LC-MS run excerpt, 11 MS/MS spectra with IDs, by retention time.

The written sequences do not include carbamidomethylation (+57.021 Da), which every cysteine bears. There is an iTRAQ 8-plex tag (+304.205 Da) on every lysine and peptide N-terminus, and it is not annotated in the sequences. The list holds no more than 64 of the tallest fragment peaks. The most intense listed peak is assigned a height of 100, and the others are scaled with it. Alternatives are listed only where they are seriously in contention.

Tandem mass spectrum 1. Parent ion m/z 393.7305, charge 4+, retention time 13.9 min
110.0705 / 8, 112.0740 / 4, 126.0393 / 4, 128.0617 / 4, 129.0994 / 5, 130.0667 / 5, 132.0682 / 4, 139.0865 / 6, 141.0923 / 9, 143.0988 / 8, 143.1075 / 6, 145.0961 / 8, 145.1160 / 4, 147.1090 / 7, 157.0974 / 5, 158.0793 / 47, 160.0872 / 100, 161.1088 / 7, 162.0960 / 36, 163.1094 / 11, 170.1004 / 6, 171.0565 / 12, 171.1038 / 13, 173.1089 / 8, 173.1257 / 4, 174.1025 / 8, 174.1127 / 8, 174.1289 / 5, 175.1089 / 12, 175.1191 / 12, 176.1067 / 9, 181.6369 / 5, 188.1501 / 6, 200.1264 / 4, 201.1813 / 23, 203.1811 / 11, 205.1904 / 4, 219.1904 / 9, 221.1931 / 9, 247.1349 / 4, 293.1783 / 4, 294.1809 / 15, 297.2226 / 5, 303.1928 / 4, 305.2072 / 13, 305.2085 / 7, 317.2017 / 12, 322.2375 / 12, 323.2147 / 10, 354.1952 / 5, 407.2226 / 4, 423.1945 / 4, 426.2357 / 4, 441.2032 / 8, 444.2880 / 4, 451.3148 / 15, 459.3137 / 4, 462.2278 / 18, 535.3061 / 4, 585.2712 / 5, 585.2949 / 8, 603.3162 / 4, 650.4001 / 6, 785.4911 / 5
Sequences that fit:
1. RMDTDVVK (prob. 90%)
Peak assignments: 451.3148: y1, 354.1952: b3(2+), 462.2278: b5(2+)

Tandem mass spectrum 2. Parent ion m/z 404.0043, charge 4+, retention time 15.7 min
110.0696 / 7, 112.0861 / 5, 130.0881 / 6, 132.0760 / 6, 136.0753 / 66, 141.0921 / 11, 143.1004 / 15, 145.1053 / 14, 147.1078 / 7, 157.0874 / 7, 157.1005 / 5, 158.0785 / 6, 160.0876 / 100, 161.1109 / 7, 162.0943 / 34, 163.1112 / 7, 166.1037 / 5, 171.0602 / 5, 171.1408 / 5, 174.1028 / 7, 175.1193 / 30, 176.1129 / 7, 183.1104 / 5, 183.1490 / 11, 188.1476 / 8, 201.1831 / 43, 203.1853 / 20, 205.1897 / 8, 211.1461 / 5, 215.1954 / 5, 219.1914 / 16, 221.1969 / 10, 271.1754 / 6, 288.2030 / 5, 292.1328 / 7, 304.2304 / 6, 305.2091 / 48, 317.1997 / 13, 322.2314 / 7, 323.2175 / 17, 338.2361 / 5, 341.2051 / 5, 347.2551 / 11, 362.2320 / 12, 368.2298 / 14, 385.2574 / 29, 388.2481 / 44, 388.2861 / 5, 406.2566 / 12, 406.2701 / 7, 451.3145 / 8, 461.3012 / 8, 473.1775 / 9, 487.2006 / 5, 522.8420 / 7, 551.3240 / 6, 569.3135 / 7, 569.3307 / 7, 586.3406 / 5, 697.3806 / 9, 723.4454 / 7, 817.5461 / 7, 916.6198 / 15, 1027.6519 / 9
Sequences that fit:
1. TYQVKPIR (prob. 99%)
Peak assignments: 175.1193: y1, 288.2030: y2, 385.2574: y3, 817.5461: y4, 916.6198: y5, 522.8420: y6(2+), 406.2566: b1, 569.3307: b2, 697.3806: b3, 271.1754: y2-17, 368.2298: y3-17, 1027.6519: y6-17, 551.3240: b2-18, 112.0861: imm(R-17), 136.0753: imm(Y)

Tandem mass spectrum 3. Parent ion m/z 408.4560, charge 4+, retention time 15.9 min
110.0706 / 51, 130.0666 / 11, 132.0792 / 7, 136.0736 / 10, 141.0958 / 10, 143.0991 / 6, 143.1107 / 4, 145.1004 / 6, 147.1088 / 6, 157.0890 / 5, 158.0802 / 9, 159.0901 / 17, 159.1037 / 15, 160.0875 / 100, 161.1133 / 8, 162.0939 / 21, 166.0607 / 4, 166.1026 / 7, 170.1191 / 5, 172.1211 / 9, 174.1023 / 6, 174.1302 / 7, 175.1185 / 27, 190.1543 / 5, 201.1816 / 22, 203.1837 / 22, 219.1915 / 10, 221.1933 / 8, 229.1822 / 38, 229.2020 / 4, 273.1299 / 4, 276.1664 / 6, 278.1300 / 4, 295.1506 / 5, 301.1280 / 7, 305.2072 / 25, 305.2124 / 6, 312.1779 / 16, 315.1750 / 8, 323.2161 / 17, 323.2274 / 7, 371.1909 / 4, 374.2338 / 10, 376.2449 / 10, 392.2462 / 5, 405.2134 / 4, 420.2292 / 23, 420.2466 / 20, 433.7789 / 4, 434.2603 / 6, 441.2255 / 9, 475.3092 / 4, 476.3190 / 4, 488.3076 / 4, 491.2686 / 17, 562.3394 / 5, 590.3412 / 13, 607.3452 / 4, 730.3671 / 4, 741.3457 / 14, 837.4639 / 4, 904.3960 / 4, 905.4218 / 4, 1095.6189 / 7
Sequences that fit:
1. DAVHYGGWEHR (prob. 99%)
Peak assignments: 175.1185: y1, 312.1779: y2, 441.2255: y3, 741.3457: y6, 904.3960: y7, 420.2466: b1, 491.2686: b2, 590.3412: b3, 295.1506: y2-17, 392.2462: a1, 562.3394: a3, 301.1280: GGW internal, 110.0706: imm(H), 136.0736: imm(Y), 159.0901: imm(W), 305.2124: cleaved tag

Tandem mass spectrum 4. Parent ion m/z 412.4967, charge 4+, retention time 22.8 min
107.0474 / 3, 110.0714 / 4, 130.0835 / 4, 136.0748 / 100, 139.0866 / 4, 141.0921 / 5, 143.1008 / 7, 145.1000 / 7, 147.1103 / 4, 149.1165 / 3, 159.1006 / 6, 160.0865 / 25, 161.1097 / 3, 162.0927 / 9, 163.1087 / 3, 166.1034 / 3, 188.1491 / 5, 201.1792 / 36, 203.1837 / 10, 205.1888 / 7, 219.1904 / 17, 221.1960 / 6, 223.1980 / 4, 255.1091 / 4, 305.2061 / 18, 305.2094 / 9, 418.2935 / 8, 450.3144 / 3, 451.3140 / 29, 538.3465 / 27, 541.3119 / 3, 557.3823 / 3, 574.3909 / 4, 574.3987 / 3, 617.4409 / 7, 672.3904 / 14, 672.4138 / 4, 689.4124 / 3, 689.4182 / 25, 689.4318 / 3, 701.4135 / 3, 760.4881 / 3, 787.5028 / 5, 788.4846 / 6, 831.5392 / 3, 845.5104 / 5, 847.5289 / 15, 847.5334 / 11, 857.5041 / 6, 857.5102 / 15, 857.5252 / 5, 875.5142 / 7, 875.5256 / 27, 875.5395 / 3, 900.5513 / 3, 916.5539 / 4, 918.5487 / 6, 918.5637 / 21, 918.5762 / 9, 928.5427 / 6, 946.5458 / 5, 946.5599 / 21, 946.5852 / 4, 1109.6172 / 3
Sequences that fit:
1. LRDVSAYSK (prob. 99%)
Peak assignments: 451.3140: y1, 538.3465: y2, 701.4135: y3, 418.2935: b1, 574.3987: b2, 689.4182: b3, 788.4846: b4, 875.5256: b5, 946.5599: b6, 1109.6172: b7, 672.3904: b3-17, 857.5102: b5-18, 928.5427: b6-18, 760.4881: a4, 847.5289: a5, 918.5637: a6, 136.0748: imm(Y), 305.2094: cleaved tag

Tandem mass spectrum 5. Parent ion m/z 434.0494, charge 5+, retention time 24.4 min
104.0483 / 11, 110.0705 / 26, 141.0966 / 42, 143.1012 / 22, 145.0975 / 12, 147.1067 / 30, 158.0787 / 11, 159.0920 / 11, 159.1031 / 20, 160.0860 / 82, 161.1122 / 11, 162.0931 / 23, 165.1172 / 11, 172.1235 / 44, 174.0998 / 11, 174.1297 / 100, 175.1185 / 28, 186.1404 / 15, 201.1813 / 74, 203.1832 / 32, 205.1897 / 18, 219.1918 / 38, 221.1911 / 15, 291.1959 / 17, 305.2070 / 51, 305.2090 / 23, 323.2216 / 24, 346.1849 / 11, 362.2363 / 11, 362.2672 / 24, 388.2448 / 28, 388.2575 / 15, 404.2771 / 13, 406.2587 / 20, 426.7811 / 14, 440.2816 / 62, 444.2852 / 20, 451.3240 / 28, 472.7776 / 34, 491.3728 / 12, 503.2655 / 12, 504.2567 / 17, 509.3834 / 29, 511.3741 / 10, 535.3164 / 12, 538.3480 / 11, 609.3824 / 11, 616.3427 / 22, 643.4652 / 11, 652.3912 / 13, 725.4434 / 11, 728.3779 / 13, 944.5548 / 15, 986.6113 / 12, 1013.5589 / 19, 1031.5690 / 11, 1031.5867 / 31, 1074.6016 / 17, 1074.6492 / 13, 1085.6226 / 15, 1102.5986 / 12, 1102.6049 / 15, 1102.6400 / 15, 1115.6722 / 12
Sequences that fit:
1. RPISADSAIMNPASK (prob. 90%)
Peak assignments: 451.3240: y1, 538.3480: y2, 609.3824: y3, 944.5548: b6, 472.7776: b6(2+), 1031.5867: b7, 1102.6049: b8, 406.2587: b5-18(2+), 1013.5589: b7-18, 643.4652: a3

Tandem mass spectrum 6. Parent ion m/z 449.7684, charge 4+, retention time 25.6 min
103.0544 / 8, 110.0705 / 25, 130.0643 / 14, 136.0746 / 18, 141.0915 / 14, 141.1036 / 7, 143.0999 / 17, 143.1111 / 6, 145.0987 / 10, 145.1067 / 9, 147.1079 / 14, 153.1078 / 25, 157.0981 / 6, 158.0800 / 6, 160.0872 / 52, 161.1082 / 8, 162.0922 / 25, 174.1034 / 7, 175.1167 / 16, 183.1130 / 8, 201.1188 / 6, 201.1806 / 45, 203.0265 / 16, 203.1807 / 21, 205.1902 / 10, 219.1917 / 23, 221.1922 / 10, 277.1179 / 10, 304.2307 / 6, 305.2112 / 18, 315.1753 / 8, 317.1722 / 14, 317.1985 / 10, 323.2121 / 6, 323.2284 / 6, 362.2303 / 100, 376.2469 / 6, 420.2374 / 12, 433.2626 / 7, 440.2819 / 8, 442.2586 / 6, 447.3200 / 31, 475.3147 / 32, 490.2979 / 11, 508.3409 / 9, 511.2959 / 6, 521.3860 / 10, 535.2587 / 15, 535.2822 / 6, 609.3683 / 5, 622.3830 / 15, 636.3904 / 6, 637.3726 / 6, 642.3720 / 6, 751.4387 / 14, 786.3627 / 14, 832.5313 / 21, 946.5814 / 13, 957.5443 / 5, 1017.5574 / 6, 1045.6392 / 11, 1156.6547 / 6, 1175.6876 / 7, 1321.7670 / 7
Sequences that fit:
1. GLFEVNPQKR (prob. 99%)
Peak assignments: 175.1167: y1, 832.5313: y4, 946.5814: y5, 1045.6392: y6, 1321.7670: y8, 362.2303: b1, 475.3147: b2, 622.3830: b3, 751.4387: b4, 1156.6547: y7-18, 447.3200: a2, 305.2112: cleaved tag

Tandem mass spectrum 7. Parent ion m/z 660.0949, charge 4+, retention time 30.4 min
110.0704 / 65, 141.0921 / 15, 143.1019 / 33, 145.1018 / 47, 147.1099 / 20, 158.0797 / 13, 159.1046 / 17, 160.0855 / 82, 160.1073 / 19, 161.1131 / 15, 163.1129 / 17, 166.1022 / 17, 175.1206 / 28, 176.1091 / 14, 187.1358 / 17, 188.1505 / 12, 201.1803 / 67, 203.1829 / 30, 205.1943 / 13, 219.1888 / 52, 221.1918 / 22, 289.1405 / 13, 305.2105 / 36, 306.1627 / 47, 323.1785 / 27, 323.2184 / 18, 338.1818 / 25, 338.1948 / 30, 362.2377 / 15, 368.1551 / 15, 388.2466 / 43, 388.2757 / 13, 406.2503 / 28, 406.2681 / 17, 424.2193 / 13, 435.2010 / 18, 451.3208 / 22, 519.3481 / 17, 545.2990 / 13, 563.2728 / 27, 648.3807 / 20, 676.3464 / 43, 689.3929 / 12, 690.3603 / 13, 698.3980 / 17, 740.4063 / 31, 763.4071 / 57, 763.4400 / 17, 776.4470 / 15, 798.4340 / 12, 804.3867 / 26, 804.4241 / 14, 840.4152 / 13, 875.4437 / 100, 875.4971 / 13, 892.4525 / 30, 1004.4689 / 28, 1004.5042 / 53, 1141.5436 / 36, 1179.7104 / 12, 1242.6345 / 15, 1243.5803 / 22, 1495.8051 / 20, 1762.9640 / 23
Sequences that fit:
1. TLEDEAKTHEAQIQEMR (prob. 99%)
Peak assignments: 175.1206: y1, 306.1627: y2, 435.2010: y3, 676.3464: y5, 875.4437: y7, 1004.4689: y8, 1141.5436: y9, 406.2681: b1, 519.3481: b2, 648.3807: b3, 763.4071: b4, 892.4525: b5, 698.3980: b7(2+), 545.2990: b9(3+), 1762.9640: b10, 689.3929: b7-18(2+), 740.4063: b8-17(2+), 368.1551: THE internal, 110.0704: imm(H), 305.2105: cleaved tag

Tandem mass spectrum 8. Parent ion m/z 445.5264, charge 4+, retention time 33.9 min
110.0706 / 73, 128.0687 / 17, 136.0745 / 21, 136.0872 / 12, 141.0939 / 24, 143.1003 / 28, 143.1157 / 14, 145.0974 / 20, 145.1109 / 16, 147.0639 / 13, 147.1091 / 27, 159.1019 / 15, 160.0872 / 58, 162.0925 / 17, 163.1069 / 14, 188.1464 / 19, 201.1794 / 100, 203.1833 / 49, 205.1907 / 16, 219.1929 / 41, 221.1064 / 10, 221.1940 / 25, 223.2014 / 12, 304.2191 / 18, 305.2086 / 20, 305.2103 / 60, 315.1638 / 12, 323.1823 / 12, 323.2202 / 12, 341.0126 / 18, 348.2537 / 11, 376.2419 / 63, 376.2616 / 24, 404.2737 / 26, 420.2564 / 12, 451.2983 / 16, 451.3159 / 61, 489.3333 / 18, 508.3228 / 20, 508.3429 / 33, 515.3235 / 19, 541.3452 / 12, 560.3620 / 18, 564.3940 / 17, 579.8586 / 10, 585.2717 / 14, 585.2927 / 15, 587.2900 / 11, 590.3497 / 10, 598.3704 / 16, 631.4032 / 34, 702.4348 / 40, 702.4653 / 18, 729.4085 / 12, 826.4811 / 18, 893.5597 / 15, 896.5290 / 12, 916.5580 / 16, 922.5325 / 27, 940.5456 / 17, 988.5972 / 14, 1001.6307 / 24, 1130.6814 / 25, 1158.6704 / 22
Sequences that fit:
1. VADRLGLELGK (prob. 90%)
Peak assignments: 451.3159: y1, 508.3429: y2, 404.2737: b1, 590.3497: b3, 916.5580: b6, 515.3235: b7(2+), 1158.6704: b8, 508.3228: y7-18(2+), 729.4085: b4-17, 1130.6814: a8

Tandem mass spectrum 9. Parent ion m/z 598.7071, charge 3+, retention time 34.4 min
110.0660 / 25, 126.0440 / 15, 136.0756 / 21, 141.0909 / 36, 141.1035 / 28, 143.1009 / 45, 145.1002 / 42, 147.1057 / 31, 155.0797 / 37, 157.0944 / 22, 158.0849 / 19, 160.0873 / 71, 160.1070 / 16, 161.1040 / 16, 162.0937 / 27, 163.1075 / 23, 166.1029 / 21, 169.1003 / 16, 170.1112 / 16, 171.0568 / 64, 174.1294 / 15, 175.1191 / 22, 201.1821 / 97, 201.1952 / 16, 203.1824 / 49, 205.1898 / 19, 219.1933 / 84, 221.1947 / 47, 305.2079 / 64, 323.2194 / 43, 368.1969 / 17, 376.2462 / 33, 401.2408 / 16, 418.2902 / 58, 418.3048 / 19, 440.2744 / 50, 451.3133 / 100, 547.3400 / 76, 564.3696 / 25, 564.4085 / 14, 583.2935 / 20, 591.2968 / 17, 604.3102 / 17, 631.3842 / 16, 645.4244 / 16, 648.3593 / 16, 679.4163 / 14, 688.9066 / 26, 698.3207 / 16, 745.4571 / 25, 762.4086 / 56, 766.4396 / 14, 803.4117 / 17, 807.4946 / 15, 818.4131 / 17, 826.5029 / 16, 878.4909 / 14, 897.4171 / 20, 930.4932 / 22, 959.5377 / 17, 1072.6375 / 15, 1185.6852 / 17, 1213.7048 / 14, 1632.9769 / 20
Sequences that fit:
1. LLNLKNDSLR (prob. 90%)
Peak assignments: 175.1191: y1, 604.3102: y5, 688.9066: y9(2+), 418.2902: b1, 645.4244: b3, 745.4571: b8-17(2+)

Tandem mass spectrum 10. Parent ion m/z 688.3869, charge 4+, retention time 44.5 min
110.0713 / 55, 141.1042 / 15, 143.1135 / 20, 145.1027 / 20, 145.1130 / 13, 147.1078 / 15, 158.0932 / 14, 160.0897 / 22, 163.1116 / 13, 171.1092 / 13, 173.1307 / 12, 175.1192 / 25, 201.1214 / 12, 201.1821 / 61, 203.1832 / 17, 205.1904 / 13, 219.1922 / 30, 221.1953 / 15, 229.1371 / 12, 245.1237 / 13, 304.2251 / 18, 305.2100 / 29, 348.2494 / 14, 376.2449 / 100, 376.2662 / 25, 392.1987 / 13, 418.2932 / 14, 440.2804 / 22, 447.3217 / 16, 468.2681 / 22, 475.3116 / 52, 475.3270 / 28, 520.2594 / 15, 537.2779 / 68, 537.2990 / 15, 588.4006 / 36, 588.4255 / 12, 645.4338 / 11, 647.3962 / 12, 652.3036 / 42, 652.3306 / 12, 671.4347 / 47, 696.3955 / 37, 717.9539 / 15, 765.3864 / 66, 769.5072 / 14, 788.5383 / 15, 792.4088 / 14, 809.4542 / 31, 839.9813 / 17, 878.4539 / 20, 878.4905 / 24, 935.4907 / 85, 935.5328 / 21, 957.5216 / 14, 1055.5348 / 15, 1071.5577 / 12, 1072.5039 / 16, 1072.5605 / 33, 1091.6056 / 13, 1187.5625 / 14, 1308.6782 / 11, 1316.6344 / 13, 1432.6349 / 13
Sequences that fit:
1. AVLTVVKDEDHGILDQFSR (prob. 99%)
Peak assignments: 175.1192: y1, 537.2779: y4, 652.3036: y5, 765.3864: y6, 878.4905: y7, 935.4907: y8, 1072.5605: y9, 1187.5625: y10, 1316.6344: y11, 376.2449: b1, 475.3116: b2, 588.4006: b3, 717.9539: b8(2+), 839.9813: b10(2+), 158.0932: y1-17, 245.1237: y2-17, 392.1987: y3-17, 520.2594: y4-17, 1055.5348: y9-17, 671.4347: b4-18, 348.2494: a1, 447.3217: a2, 201.1214: TV internal, 647.3962: VKD internal, 110.0713: imm(H), 305.2100: cleaved tag

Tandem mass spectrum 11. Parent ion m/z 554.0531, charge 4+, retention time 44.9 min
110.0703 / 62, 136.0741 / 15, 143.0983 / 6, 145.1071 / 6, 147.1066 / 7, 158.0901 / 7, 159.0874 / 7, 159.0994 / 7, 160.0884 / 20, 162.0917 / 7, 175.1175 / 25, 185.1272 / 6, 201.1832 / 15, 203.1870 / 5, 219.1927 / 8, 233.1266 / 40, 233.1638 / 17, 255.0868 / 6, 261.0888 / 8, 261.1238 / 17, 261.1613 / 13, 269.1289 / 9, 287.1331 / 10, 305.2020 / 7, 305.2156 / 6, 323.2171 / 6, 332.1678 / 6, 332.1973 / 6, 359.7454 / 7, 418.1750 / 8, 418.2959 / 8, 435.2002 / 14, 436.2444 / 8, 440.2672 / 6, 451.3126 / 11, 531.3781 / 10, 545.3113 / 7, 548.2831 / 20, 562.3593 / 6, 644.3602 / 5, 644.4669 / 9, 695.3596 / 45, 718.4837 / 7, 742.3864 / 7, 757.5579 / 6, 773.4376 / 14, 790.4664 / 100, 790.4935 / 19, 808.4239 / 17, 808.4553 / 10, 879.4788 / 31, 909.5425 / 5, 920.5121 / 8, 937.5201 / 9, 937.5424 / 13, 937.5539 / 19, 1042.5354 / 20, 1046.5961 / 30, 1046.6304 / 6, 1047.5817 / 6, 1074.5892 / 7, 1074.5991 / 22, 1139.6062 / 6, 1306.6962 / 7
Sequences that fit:
1. TRLDFHPYAIFLMER (prob. 90%)
Peak assignments: 175.1175: y1, 435.2002: y3, 548.2831: y4, 695.3596: y5, 808.4239: y6, 879.4788: y7, 1042.5354: y8, 1139.6062: y9, 562.3593: b2, 790.4664: b4, 937.5424: b5, 1074.5991: b6, 158.0901: y1-17, 287.1331: y2-17, 418.1750: y3-17, 773.4376: b4-17, 920.5121: b5-17, 909.5425: a5, 1046.5961: a6, 185.1272: AI internal, 233.1266: PY-28 internal, 233.1638: IF-28 internal, 261.0888: ME internal, 261.1238: PY internal, 261.1613: IF internal, 332.1973: AIF internal, 110.0703: imm(H), 136.0741: imm(Y)

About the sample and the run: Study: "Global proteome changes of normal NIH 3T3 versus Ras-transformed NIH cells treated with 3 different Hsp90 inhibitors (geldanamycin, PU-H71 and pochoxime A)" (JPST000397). Sample from Mus musculus. Recorded for this sample: material: cultured fibroblast cells; time: 24 h treatment; medium: DMEM with 10% fetal bovine serum; mixed in run: normal NIH-3T3 and Ras-transformed NIH-3T3 cells treated with vehicle (DMSO), geldanamycin, PU-H71 or pochoxime A. Digestion protease: trypsin. Mass spectrometer used: TripleTOF 5600.